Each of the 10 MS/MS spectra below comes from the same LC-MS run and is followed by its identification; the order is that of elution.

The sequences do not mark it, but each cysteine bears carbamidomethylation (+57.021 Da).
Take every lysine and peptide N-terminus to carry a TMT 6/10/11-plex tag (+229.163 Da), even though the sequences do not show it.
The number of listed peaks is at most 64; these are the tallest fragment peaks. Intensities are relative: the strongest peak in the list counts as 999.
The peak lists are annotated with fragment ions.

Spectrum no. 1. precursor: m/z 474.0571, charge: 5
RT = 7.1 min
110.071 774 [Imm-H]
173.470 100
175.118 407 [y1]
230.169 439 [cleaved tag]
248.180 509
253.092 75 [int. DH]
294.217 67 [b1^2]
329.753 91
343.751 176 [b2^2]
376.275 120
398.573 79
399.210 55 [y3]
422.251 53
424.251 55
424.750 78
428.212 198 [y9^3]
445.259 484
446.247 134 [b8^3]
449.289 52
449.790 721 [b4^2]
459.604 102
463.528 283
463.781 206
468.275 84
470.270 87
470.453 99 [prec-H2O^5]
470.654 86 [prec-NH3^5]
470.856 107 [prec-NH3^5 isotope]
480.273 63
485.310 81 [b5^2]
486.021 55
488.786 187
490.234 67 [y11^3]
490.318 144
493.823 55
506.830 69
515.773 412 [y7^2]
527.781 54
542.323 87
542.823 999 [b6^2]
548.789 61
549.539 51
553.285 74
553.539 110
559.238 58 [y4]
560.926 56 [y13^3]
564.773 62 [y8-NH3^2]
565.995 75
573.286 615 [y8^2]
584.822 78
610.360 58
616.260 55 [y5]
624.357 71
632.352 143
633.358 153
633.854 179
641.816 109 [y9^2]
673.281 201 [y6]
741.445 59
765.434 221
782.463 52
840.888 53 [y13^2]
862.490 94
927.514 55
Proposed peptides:
1. KVPDADHDKGGCSHR (confident)
Formula: C91[13C]12H167N28[15N]3O30S | Intensity explained: 57% | Cleavages seen: 12 of 14 | Protein: Type 1 phosphatases regulator (CTHT_0008740, G0S049) | Position in protein: 111-125 | Stretches of unproven order: P3-D4, S13-H14

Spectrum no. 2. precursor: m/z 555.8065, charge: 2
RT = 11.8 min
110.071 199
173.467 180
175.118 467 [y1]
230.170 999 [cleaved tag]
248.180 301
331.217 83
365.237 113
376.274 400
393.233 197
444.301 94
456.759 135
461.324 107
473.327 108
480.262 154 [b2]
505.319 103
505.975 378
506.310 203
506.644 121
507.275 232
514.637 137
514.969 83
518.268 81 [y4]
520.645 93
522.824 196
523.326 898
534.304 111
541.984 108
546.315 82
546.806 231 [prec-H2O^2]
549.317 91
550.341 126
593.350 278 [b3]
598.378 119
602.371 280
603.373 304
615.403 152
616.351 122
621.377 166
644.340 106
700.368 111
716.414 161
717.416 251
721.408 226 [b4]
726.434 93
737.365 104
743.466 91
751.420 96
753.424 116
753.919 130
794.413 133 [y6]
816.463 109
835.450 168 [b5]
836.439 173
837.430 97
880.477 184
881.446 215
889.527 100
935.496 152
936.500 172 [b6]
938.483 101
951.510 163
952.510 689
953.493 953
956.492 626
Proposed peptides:
1. SYLQNTR (fairly confident)
Formula: C45[13C]4H80N13[15N]O15 | Intensity explained: 21% | Cleavages seen: 6 of 6 | Protein: GPI ethanolamine phosphate transferase 3-like protein (CTHT_0023260, G0S4R5) | Position in protein: 760-766 | Stretches of unproven order: none

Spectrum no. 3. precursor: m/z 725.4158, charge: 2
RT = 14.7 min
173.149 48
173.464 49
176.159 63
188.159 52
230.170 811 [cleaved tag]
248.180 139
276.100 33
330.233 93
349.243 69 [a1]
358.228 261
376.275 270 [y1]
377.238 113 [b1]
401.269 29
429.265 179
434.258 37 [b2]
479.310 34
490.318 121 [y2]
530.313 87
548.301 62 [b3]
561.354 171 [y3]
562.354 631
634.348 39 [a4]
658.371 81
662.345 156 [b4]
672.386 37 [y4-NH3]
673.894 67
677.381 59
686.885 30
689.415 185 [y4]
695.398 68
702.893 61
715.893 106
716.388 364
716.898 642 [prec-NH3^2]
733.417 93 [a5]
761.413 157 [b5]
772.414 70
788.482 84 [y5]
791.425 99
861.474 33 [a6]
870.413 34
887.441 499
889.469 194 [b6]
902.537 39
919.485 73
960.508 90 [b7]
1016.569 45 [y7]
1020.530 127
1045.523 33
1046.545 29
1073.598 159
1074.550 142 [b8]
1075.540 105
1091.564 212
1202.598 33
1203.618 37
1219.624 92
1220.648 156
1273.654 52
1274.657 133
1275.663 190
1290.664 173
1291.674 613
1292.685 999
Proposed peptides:
1. FGNNVQANK (confident)
Formula: C58[13C]8H106N16[15N]2O18 | Intensity explained: 35% | Cleavages seen: 8 of 8 | Protein: Endo-1,3(4)-beta-glucanase-like protein (CTHT_0047340, G0S9V7) | Position in protein: 115-123 | Stretches of unproven order: none
Probably mixed in: QATQNDWK [z=2] - b2 at 429.265 | b3 at 530.313 | y2 at 562.354 | b4 at 658.371 | y3 at 677.381 | b5 at 772.414 | y4 at 791.425 | b6 at 887.441 | y5 at 919.485 | y6 at 1020.530 | y7 at 1091.564

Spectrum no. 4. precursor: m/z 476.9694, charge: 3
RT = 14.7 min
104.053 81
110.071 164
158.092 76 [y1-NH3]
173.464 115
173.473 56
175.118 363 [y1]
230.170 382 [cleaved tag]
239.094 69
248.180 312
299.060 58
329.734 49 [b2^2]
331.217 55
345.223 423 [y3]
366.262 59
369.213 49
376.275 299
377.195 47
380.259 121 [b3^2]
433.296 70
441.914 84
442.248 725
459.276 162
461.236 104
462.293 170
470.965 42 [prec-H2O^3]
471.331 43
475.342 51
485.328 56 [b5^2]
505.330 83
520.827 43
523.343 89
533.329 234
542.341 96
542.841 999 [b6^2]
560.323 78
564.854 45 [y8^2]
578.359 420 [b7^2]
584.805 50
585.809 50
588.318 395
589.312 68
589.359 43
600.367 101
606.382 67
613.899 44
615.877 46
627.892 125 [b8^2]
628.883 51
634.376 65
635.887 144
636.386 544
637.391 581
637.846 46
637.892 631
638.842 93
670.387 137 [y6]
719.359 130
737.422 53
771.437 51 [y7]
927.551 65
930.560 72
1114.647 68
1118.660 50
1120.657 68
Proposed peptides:
1. AKTPLDAVR (confident)
Formula: C58[13C]8H115N15[15N]2O17 | Intensity explained: 32% | Cleavages seen: 7 of 8 | Protein: Terpene cyclase/mutase family member (CTHT_0027770, G0S783) | Position in protein: 97-105 | Stretches of unproven order: P4-L5

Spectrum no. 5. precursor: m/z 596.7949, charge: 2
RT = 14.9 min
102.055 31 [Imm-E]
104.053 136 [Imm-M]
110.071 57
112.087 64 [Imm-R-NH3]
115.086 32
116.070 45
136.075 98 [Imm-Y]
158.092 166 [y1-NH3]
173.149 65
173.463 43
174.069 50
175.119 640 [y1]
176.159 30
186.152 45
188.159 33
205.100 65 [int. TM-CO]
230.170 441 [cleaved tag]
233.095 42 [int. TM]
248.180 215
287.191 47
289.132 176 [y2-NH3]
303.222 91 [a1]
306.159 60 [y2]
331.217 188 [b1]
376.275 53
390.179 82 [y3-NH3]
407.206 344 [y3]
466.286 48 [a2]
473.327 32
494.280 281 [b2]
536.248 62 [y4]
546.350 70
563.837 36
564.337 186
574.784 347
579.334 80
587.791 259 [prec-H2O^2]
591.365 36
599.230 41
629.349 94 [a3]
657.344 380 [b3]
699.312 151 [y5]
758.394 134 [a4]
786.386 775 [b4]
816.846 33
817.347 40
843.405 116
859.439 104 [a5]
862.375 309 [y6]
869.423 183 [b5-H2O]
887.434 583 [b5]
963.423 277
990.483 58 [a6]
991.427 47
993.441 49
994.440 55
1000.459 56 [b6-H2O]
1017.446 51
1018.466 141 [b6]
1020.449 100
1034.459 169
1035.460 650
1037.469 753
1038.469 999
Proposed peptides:
1. TYYETMR (confident)
Formula: C50[13C]4H82N11[15N]O16S | Intensity explained: 56% | Cleavages seen: 6 of 6 | Protein: 4-hydroxyphenylpyruvate dioxygenase (CTHT_0002700, G0RZE7) | Position in protein: 314-320 | Stretches of unproven order: none

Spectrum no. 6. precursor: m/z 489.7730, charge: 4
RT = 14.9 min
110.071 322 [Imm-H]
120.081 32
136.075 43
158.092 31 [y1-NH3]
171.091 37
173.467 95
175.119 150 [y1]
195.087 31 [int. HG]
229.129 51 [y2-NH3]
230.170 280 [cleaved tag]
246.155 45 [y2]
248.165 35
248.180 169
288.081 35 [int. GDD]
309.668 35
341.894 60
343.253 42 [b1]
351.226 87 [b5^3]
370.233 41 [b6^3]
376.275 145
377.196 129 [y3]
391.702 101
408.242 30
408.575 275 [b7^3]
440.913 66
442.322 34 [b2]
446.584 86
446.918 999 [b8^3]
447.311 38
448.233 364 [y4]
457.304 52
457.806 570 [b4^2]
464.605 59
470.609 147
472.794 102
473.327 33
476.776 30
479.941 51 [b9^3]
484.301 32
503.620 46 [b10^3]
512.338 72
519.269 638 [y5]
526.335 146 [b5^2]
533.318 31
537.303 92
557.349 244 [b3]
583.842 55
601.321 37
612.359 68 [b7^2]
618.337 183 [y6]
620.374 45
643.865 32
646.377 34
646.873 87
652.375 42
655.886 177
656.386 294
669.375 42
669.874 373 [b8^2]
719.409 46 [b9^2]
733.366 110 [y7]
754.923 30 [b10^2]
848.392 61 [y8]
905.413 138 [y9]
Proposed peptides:
1. LVDKHGDDVAAMAR (confident)
Formula: C78[13C]8H144N22[15N]2O25S | Intensity explained: 69% | Cleavages seen: 13 of 13 | Protein: Nucleolar protein 16 (CTHT_0029200, G0S832) | Position in protein: 198-211 | Stretches of unproven order: none

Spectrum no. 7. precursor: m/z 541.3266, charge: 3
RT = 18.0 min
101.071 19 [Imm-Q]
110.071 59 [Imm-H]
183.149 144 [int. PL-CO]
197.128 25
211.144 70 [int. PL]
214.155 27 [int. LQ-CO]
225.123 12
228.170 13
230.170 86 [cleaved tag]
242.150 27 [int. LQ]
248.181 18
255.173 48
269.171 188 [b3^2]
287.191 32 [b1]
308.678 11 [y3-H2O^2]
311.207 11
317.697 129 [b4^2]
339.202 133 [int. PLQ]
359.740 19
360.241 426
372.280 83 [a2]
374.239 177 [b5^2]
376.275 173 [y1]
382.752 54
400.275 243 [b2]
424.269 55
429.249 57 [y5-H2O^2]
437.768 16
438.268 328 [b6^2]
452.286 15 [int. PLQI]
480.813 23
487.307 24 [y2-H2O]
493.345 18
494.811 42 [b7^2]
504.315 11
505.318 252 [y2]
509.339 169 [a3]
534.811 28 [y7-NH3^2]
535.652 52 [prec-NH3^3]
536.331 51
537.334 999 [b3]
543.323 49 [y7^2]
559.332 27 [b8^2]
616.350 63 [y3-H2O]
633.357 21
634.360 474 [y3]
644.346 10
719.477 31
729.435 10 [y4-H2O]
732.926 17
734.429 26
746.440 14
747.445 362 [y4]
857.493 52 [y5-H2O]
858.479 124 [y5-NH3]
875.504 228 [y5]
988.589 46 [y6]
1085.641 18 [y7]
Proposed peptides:
1. GIHPLQIEEK (confident)
Formula: C68[13C]8H126N16[15N]2O20 | Intensity explained: 85% | Cleavages seen: 9 of 9 | Protein: H/ACA ribonucleoprotein complex subunit 2 (CTHT_0063460, G0SEE5) | Position in protein: 271-280 | Stretches of unproven order: none

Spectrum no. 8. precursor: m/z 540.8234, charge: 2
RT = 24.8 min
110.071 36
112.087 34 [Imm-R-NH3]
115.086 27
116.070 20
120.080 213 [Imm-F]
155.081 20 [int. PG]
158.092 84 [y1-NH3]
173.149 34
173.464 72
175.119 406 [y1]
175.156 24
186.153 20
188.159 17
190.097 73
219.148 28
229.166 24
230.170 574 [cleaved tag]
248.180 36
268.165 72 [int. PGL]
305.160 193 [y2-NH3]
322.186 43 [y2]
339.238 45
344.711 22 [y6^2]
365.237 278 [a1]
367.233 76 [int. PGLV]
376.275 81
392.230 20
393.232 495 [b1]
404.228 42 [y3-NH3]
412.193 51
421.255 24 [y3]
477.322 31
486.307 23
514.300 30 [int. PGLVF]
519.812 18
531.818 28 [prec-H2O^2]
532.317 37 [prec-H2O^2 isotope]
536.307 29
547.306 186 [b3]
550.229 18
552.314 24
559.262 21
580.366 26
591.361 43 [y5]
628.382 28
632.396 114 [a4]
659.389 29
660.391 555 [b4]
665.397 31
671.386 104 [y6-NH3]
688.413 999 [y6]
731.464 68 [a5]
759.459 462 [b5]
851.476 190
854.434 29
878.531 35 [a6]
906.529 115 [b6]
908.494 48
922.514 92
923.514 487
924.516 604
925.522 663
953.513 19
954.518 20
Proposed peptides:
1. YPGLVFR (confident)
Formula: C50[13C]4H82N11[15N]O11 | Intensity explained: 64% | Cleavages seen: 6 of 6 | Protein: Porphobilinogen deaminase (CTHT_0027800, G0S786) | Position in protein: 149-155 | Stretches of unproven order: none

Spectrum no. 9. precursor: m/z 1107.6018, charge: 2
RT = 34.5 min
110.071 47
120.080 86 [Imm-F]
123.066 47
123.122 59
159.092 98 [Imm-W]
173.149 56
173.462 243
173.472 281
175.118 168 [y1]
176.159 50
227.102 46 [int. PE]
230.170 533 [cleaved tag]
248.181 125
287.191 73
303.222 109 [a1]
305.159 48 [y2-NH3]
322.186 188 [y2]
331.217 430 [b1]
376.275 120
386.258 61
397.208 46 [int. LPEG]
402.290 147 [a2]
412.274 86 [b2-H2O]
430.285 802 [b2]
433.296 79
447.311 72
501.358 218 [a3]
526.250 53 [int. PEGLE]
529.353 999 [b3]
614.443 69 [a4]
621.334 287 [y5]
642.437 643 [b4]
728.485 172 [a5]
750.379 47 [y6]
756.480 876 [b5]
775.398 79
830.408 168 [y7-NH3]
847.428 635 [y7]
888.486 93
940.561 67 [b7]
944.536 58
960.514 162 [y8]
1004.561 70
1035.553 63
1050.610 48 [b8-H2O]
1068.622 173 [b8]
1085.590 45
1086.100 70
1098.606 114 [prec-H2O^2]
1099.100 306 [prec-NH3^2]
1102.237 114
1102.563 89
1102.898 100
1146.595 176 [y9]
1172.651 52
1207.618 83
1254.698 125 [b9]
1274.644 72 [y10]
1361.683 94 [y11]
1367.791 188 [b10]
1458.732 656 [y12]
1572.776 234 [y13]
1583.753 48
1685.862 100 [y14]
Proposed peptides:
1. TVVLNPSQWLPEGLEFR (fairly confident)
Formula: C100[13C]4H161N24[15N]O28 | Intensity explained: 81% | Cleavages seen: 14 of 16 | Protein: Vacuolar protein sorting-associated protein 74 (CTHT_0017380, G0S2I8) | Position in protein: 238-254 | Stretches of unproven order: G13-E15

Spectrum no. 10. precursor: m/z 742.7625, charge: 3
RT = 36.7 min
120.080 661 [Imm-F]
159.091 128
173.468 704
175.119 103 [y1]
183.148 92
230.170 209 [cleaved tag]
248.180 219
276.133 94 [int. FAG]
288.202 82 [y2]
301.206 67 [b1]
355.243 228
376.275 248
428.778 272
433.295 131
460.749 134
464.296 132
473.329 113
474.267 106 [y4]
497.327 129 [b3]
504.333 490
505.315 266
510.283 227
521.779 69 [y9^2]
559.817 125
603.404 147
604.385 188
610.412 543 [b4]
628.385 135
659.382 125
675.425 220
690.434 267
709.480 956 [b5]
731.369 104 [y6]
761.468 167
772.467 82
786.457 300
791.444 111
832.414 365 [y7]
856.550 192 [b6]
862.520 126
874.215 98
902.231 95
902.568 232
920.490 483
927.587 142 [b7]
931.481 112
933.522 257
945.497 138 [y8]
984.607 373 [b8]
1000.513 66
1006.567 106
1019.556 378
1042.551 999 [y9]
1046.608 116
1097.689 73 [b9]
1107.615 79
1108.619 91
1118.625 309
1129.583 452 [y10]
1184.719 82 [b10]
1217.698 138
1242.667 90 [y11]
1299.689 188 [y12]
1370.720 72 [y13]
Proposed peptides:
1. APVLVFAGLSPITQEGELR (confident)
Formula: C99[13C]4H169N24[15N]O29 | Intensity explained: 44% | Cleavages seen: 15 of 18 | Protein: Putative thiamin pyrophosphate binding protein (CTHT_0021400, G0S3I7) | Position in protein: 208-226 | Stretches of unproven order: P2-V3, Q14-E15, G16-E17

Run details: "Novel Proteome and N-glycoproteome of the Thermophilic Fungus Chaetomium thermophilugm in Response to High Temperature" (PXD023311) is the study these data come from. The origin of the sample is Thermochaetoides thermophila. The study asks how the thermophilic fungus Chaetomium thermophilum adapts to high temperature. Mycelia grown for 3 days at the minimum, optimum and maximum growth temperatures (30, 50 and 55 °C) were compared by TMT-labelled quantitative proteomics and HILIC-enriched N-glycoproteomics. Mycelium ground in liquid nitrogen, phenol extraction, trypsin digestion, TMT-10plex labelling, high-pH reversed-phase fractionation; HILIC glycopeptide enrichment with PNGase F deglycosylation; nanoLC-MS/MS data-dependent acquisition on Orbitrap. Digestion was done with trypsin. Acquisition: HCD on Q Exactive Plus.